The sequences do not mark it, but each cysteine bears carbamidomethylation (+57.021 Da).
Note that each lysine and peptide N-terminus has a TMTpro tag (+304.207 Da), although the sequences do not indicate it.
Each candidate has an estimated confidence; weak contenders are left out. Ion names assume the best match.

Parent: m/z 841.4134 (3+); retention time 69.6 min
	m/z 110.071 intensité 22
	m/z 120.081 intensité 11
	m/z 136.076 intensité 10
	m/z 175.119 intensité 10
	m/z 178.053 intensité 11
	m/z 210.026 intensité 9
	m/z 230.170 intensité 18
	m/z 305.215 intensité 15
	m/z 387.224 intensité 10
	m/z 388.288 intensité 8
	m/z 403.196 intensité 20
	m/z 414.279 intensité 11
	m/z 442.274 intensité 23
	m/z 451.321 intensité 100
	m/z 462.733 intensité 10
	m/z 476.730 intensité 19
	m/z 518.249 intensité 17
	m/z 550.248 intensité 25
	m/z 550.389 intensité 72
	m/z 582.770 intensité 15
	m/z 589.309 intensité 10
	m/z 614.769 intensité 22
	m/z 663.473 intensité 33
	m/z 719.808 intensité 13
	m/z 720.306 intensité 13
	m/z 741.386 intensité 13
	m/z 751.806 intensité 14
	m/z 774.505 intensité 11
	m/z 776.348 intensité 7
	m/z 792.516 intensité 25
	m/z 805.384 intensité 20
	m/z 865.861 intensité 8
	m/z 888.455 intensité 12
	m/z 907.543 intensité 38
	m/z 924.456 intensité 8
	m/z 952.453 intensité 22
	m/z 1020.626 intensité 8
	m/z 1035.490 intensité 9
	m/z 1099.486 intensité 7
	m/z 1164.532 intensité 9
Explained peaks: 451.32 y1 +K, 550.39 y2 +V, 663.47 y3 +L, 792.52 y4 +E, 907.54 y5 +D, 1020.63 y6 +L, 442.27 b1 +H, 589.31 b2 +M(ox), 805.38 b4 +SE, 403.20 b4++, 952.45 b5 +F, 476.73 b5++, 1099.49 b6 +M(ox), 550.25 b6++, 614.77 b7++ +E, 751.81 b9++ +CN, 865.86 b11++ +LD, 774.51 y4-H2O, 741.39 b4-CH4SO, 888.46 b5-CH4SO, 1035.49 b6-CH4SO, 1164.53 b7-CH4SO, 414.28 a1, 924.46 a5, 110.07 imm H, 120.08 imm F, 305.22 whole tag
Rank 1: HM(ox)SEFM(ox)ECNLDELVK (0.99)
PTMs: oxidation on M2 and oxidation on M6
Calculated mass: 2521.2148 Da
Explained intensity: 79%
Cleavages seen: 12 of 14
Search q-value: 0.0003
Taxon: Mus musculus
Residues the ladder does not order: S3-E4, C8-N9

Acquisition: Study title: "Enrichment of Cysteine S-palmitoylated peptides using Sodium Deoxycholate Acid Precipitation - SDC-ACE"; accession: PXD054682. The study's record names Acyrthosiphon pisum and Mus musculus. Sample conditions: material: tissue membrane protein fraction (pooled TMT mix of six tissues); tmt channels: kidney, heart, brain, liver, brown adipose tissue, white adipose tissue (2 replicates each), tissue mixture; extract: SDC-ACE enriched de-palmitoylated peptides; method: TMTpro labelling, high pH RP fractionation, Orbitrap Exploris 480, HCD; fraction: high pH fraction 05. Protease for the digest: trypsin. The spectra were recorded with HCD fragmentation.